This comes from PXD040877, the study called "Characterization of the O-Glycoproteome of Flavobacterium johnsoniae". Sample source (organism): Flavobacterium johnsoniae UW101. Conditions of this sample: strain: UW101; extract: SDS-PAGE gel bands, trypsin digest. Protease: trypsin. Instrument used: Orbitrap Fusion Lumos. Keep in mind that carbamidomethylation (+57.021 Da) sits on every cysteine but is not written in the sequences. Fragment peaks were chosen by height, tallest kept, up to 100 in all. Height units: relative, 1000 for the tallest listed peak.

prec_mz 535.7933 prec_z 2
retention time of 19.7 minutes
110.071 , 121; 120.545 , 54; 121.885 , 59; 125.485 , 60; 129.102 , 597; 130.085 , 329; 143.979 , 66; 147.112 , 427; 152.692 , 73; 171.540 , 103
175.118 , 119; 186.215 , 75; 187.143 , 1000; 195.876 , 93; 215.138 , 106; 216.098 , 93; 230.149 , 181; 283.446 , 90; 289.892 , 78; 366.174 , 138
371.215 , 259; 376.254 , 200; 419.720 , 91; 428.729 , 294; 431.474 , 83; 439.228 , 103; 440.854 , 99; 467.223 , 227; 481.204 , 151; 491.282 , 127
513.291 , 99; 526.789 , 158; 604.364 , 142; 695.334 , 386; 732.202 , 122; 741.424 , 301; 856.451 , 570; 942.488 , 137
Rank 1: TLDHLDTKK
ID confidence: 99%
PTMs: none; Chemical formula: C46H79N13O16; Theoretical neutral mass: 1069.5768 Da; Precursor mass error: -4.4 ppm; Intensity explained: 80%; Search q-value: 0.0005; From protein: Membrane protein YfhO (Fjoh_2424, A5FH64); Location: 670-678; Measured neutral mass: 1069.572 Da
What each peak is: 110.071 [immonium H] | 129.102 [y1-H2O] | 130.085 [y1-NH3] | 147.112 [y1] | 187.143 [a2] | 215.138 [b2] | 230.149 [internal TK] | 366.174 [internal LDH] | 371.215 [y6++] | 376.254 [y3] | 419.720 [y7-H2O++] | 428.729 [y7++] | 439.228 [a4] | 467.223 [b4] | 481.204 [internal DHLD] | 491.282 [y4] | 526.789 [p-H2O++] | 604.364 [y5] | 695.334 [b6] | 741.424 [y6] | 856.451 [y7]